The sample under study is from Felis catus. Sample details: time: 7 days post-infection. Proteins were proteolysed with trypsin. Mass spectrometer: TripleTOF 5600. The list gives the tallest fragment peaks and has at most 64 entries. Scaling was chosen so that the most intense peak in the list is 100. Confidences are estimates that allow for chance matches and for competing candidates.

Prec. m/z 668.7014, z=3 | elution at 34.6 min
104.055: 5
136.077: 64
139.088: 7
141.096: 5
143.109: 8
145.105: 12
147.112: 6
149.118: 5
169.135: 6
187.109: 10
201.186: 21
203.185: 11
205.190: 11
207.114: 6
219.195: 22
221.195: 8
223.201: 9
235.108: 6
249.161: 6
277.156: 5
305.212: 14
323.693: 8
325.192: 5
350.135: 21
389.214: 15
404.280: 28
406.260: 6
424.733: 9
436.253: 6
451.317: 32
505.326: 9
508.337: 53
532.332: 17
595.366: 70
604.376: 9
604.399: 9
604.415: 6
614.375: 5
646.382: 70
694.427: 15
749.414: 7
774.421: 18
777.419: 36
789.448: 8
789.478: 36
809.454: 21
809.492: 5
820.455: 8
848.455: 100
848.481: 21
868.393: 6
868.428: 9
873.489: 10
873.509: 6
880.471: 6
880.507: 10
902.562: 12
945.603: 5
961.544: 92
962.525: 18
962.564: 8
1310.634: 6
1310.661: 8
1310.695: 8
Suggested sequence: (itraq8)-VQNMALYADVSGK(itraq8)
Certainty: high
Modified residues: an iTRAQ 8-plex tag on the N-terminus and an iTRAQ 8-plex tag on K13
Elemental formula: C74[13C]14H146N22[15N]2O26S
Precursor mass error: -7.4 ppm
Bonds covered: 12 of 12
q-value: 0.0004
Taxon: Felis catus
Peak annotations:
848.455 → b5
961.544 → b6
595.366 → y3
646.382 → b3
136.077 → immonium Y
508.337 → y2
777.419 → b4
451.317 → y1
404.280 → b1
809.454 → y5
350.135 → internal YAD
532.332 → b2
694.427 → y4
305.212 → whole tag
880.507 → y6
820.455 → a5
1310.661 → b9
235.108 → internal YA
249.161 → internal LY-CO
104.055 → immonium M
277.156 → internal LY